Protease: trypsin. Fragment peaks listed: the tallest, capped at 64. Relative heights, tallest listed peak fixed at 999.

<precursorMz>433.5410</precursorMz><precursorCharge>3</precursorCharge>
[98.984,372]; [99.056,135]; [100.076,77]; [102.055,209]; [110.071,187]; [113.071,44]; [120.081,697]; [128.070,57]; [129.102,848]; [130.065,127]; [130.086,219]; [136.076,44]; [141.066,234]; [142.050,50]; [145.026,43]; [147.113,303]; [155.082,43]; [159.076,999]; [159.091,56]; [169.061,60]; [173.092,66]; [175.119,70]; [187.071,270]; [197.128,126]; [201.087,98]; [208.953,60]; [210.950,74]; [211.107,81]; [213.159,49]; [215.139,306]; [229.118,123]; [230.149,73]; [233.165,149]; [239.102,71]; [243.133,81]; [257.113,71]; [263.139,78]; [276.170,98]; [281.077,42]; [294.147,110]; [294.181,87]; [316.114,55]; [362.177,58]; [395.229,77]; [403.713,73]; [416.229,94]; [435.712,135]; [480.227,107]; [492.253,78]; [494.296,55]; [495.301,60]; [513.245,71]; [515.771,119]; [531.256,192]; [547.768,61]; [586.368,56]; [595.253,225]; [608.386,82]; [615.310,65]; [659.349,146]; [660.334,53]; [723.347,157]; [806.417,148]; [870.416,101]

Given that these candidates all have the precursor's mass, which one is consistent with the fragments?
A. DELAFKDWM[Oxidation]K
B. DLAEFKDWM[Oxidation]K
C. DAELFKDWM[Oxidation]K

Answer: C, DAELFKDWM[Oxidation]K. Matches (b and y ions) = 8 for A, 9 for B and 11 for C.

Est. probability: 0.99
Ions assigned: 102.055 [immonium E], 120.081 [immonium F], 129.102 [y1-H2O+], 130.086 [y1-NH3+], 147.113 [y1+], 159.076 [a2+], 159.091 [immonium W], 169.061 [b2-H2O+], 187.071 [b2+], 230.149 [y2-CH4SO+], 294.147 [y2+], 316.114 [b3+], 362.177 [y5++], 403.713 [y6-CH4SO++], 416.229 [y3-CH4SO+], 435.712 [y6++], 480.227 [y3+], 492.253 [y7++], 531.256 [y4-CH4SO+], 547.768 [y8-H2O++], 595.253 [y4+], 659.349 [y5-CH4SO+], 723.347 [y5+], 806.417 [y6-CH4SO+], 870.416 [y6+]